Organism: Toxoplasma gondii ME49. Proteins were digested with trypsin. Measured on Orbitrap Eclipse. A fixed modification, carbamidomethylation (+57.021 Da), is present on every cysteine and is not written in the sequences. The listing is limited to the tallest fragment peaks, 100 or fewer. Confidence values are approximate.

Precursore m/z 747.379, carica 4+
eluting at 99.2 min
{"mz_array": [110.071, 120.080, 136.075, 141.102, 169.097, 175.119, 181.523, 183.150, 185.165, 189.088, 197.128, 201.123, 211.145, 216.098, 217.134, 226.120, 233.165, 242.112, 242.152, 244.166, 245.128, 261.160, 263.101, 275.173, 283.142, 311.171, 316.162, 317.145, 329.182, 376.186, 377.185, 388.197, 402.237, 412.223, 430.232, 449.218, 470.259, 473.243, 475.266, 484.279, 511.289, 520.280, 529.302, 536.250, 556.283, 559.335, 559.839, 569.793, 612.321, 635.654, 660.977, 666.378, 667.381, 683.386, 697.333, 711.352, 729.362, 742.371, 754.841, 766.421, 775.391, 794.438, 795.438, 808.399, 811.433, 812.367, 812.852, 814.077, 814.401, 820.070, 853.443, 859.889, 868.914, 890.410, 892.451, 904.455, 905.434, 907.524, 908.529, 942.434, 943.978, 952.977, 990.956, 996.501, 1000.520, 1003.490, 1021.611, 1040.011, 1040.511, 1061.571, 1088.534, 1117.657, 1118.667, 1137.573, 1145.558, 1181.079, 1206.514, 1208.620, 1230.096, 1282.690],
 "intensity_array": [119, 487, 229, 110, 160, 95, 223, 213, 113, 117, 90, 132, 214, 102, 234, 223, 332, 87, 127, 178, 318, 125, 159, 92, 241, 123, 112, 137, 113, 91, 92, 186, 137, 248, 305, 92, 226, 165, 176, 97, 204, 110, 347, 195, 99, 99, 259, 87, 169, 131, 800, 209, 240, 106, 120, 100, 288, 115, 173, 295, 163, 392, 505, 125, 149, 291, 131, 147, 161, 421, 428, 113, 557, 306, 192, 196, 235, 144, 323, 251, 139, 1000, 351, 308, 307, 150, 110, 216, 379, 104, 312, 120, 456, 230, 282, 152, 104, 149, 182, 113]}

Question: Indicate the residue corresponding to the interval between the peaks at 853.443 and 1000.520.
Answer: The match is phenylalanine (F): gap 147.077, residue mass 147.068.

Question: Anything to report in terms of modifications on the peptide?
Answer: No, none.

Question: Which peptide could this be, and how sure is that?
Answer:
- TSAGLVPAGGPSSPAFSFFAHFSPLSGHQK [firm]

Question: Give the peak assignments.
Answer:
- 275.173: y2+
- 556.283: y5+
- 766.421: y7+
- 853.443: y8+
- 1000.520: y9+
- 1137.573: y10+
- 1208.620: y11+
- 904.455: y16++
- 952.977: y17++
- 635.654: y17+++
- 996.501: y18++
- 1040.011: y19++
- 1088.534: y20++
- 1145.558: y22++
- 1181.079: y23++
- 820.070: y24+++
- 189.088: b2+
- 317.145: b4+
- 430.232: b5+
- 529.302: b6+
- 811.433: b10+
- 943.978: y17-H2O++
- 242.112: b3-H2O+
- 511.289: b6-H2O+
- 402.237: a5+
- 216.098: int SAG
- 226.120: int PAG
- 242.152: int AGL
- 283.142: int PAGG
- 329.182: int SAGL
- 697.333: int PAFSFF
- 110.071: Imm-H
- 120.080: Imm-F
- 1040.511: y19++ isotope
Another precursor seems to contribute: FDLPLLGAPVPEPK (2+), giving y2+ 244.166, b2+ 263.101, b3+ 376.186, y4+ 470.259, b4+ 473.243, y6+ 666.378, y8+ 794.438, y9+ 907.524, y11+ 1117.657